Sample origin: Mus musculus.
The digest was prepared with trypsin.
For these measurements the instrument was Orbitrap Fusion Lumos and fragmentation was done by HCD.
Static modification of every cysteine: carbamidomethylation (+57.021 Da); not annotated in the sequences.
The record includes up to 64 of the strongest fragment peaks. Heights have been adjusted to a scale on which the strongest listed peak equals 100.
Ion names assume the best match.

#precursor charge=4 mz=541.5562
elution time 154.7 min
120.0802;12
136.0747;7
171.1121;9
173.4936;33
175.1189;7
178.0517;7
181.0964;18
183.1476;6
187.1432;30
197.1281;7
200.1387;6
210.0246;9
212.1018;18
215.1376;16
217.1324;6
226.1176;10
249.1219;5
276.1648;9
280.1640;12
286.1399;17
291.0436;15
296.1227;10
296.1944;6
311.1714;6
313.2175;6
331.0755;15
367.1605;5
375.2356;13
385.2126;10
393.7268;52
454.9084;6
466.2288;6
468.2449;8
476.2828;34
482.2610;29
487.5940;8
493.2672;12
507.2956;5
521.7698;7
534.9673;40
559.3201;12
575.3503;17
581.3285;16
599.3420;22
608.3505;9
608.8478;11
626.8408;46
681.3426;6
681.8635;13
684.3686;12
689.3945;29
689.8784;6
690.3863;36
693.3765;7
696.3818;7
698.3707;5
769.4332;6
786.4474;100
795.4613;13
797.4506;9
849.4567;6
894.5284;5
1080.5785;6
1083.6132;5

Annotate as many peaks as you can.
[(171.11, "int(LG)"), (175.12, "y1"), (187.14, "a2"), (197.13, "b2-18"), (212.10, "int(PN)"), (215.14, "b2"), (276.16, "y2"), (286.14, "int(LGD)"), (296.19, "int(VPV)"), (311.17, "int(VPN)"), (375.24, "y3"), (385.21, "y7-17^2+"), (393.73, "y7^2+"), (476.28, "y4"), (482.26, "b5-18"), (575.35, "y5"), (581.33, "b6-18"), (599.34, "b6"), (689.39, "y6"), (786.45, "y7"), (795.46, "b8"), (894.53, "b9"), (1083.61, "y10")]

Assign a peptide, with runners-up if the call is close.
TLLGDVPVVADPTVPNVTVTR
Match confidence: 99%
Other candidates: none found